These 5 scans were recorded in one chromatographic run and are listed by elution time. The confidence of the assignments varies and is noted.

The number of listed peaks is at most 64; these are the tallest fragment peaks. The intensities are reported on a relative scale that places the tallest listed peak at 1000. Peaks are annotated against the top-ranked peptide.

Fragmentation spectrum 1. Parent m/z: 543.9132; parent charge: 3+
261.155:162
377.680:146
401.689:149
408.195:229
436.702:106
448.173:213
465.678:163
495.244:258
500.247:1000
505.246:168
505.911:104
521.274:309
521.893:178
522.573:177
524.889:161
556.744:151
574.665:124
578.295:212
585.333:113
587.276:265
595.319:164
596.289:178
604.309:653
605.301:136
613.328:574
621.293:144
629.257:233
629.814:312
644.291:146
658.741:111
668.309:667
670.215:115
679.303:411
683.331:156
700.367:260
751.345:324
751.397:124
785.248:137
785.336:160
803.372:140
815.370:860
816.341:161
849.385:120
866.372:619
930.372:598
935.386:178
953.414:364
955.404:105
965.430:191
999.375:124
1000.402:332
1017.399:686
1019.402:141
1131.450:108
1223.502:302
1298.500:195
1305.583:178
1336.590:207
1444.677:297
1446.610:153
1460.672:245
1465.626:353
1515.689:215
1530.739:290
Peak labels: y2 = 261.16; y5 = 668.31; y7 = 930.37; y8 = 1017.40; y12 = 1515.69; b4 = 500.25; b5 = 613.33; b6 = 700.37; b7^2+ = 408.20; y6-CH4SO = 751.35; y7-CH4SO = 866.37; y8-H2O = 999.38; y9-H2O^2+ = 556.74; b5-H2O = 595.32; b6-NH3 = 683.33; b11-CH4SO = 1305.58; b12-H2O = 1465.63; a5 = 585.33; p^2+ = 815.37
Candidates:
1. NKEQLSDM[+15.9949]MM[+31.9898]INK | 0.45
2. NKEQLSDM[+15.9949]M[+31.9898]MINK | 0.40

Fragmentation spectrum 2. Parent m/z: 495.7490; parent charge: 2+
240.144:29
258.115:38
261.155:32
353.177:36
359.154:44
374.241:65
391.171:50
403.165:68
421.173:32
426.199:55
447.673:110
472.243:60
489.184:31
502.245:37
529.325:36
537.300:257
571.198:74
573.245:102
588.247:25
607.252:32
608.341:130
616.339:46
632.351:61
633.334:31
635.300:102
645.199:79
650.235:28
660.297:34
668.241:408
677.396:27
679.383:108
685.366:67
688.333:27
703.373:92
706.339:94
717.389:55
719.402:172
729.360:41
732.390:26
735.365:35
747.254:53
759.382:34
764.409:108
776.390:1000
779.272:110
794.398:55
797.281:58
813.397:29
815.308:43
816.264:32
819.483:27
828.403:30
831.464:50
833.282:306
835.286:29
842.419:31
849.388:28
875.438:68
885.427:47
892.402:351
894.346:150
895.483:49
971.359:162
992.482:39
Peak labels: y2 = 261.16; y3 = 374.24; y4 = 537.30; y5 = 608.34; y6 = 679.38; y7 = 776.39; y7-NH3 = 759.38
Candidates:
1. DVD[-18.0106]AAYLNK | 0.80
2. D[-18.0106]VDAAYLNK | 0.10

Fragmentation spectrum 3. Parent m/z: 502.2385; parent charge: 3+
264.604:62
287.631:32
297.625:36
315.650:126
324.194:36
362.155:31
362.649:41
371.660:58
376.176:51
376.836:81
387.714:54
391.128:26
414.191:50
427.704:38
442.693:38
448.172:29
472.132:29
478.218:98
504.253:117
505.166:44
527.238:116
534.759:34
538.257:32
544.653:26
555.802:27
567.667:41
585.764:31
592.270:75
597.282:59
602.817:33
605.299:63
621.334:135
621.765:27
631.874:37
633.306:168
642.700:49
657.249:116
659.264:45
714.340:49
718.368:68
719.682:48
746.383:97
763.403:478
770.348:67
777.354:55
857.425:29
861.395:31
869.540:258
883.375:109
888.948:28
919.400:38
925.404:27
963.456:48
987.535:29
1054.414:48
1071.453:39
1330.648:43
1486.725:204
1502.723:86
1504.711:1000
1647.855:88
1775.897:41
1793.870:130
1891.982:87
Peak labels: y5 = 621.33; b4 = 504.25; b5 = 657.25; b6 = 770.35; b7^2+ = 442.69; b8^2+ = 478.22; b10^2+ = 592.27; p = 1504.71
Candidates:
1. ARFEELNADLFR, carrying an aluminium ion in place of three protons (+23.958 Da) at an undetermined site | 0.40

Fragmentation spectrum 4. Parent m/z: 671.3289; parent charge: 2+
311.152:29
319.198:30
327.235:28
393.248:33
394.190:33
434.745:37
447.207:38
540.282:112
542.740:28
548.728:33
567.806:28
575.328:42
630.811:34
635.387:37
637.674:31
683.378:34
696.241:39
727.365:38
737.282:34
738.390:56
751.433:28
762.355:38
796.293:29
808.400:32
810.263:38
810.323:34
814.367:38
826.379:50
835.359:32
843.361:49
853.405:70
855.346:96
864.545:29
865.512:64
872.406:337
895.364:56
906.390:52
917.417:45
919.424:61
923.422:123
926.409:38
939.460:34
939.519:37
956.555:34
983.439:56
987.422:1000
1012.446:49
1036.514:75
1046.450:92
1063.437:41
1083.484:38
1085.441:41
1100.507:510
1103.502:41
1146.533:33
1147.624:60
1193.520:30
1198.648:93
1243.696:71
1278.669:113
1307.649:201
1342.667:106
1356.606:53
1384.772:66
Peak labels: y3 = 393.25; y4 = 540.28; y6 = 872.41; y7 = 987.42; y8 = 1100.51; y6-CH4SO = 808.40; y7-CH4SO = 923.42; y8-CH4SO = 1036.51; y8-NH3 = 1083.48
Candidates:
1. AGLIDW[+31.9898]NM[+15.9949]FVK | 0.90
Modifications: dioxidation on W6 and oxidation on M8; Stretches of unproven order: A1-L3, W6-N7, F9-K11

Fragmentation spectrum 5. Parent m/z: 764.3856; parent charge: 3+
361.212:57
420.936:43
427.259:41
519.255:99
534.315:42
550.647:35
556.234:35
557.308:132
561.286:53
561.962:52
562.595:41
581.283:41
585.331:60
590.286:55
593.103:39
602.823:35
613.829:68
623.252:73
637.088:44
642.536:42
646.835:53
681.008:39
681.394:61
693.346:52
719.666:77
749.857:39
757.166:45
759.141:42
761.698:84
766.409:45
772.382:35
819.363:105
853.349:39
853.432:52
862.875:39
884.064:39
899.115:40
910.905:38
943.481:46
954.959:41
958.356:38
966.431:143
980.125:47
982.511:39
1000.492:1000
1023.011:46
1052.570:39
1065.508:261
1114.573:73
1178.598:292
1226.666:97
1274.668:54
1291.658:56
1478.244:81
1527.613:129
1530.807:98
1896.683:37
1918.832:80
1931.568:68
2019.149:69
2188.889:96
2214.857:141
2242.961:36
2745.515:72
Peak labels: y5 = 561.29; y9 = 1000.49; y11 = 1226.67; y11^2+ = 613.83; b7 = 819.36; b8 = 966.43; b9 = 1065.51; b10 = 1178.60; b11 = 1291.66; y7-NH3 = 772.38; b10-NH3^2+ = 581.28; b11-NH3 = 1274.67
Candidates:
1. KNNDLSM[+15.9949]FVLLPNDIDGLEK | 0.85
Modifications: oxidation on M7; Stretches of unproven order: K1-M7, P12-I15, D16-K20

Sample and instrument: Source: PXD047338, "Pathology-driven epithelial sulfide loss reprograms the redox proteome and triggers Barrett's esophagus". Derived from Homo sapiens. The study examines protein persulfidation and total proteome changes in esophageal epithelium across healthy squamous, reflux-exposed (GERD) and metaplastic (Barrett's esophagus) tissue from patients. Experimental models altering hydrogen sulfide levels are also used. The sample: material: esophageal biopsy. Digestion: trypsin. Instrument: timsTOF Pro 2.